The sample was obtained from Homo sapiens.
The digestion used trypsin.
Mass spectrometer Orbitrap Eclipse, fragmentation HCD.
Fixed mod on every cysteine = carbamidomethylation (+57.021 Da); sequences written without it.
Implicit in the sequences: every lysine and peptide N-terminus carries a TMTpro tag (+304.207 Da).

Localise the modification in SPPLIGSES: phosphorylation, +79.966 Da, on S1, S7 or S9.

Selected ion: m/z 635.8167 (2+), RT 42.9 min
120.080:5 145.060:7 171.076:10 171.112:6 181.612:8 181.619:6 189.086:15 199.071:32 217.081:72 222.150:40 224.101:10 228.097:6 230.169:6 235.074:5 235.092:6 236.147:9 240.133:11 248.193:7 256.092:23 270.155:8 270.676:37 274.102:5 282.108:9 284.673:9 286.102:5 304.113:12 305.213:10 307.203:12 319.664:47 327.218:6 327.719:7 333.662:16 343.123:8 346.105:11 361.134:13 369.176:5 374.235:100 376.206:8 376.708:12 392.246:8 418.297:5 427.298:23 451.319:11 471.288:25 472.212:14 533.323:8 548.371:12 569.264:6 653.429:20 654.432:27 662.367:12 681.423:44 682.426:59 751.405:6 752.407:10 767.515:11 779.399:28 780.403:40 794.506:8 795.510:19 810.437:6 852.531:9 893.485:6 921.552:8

The site is S1, and the peptide is written S[Phospho]PPLIGSES. b1 at 472.212, b2 at 569.264 and b4 at 779.399 can be explained by S1 but not by S7. Checked against y2 at 235.092, b1 at 472.212 and b4 at 779.399: S1 fits, no fit for S9.

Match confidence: near certain, 99%
Peak assignments:
m/z 235.092: y2
m/z 472.212: b1
m/z 569.264: b2
m/z 779.399: b4
m/z 217.081: y2-H2O
m/z 304.113: y3-H2O
m/z 361.134: y4-H2O
m/z 471.288: b2-H3PO4
m/z 681.423: b4-H3PO4
m/z 794.506: b5-H3PO4
m/z 751.405: a4
m/z 256.092: GSE-H2O internal
m/z 274.102: GSE internal
m/z 305.213: whole tag